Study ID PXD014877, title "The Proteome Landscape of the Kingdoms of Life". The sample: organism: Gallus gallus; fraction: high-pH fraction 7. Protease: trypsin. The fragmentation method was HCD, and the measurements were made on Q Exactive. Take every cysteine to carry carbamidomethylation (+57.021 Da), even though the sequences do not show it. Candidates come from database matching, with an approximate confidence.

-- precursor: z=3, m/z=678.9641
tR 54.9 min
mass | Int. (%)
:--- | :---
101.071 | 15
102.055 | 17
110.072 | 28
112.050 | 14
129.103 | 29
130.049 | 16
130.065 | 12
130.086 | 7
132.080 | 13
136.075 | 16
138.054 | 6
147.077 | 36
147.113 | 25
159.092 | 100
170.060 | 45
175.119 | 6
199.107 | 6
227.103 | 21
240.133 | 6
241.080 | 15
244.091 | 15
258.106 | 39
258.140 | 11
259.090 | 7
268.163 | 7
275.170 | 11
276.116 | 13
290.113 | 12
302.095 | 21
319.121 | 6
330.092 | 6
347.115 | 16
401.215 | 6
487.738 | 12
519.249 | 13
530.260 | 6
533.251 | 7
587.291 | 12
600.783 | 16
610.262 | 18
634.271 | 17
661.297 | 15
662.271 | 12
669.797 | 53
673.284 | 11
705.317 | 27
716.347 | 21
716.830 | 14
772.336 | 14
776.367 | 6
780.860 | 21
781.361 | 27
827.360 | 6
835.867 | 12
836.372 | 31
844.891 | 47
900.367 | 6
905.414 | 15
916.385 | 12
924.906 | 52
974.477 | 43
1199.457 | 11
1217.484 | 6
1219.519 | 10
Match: WCQEEEERNQLEEQK
Probability correct: 0.99
PTMs: only the fixed ones; Elemental formula: C83H127N25O33S; Theoretical neutral mass: 2033.8749 Da; Measured neutral mass: 2033.870 Da; Stretches of unproven order: E7-L11
Ions assigned: 101.071: immonium Q; 102.055: immonium E; 129.103: y(1)-H2O; 130.086: y(1)-NH3; 147.113: y(1); 159.092: immonium W; 258.140: y(2)-NH3; 275.170: y(2); 319.121: a(2); 347.115: b(2); 533.251: y(4); 587.291: y(9)²⁺; 673.284: precursor-NH3³⁺; 716.347: y(11)²⁺; 772.336: y(12)-NH3²⁺; 780.860: y(12)²⁺; 781.361: y(12)²⁺ M+1; 836.372: y(13)-NH3²⁺; 844.891: y(13)²⁺; 916.385: y(14)-NH3²⁺; 924.906: y(14)²⁺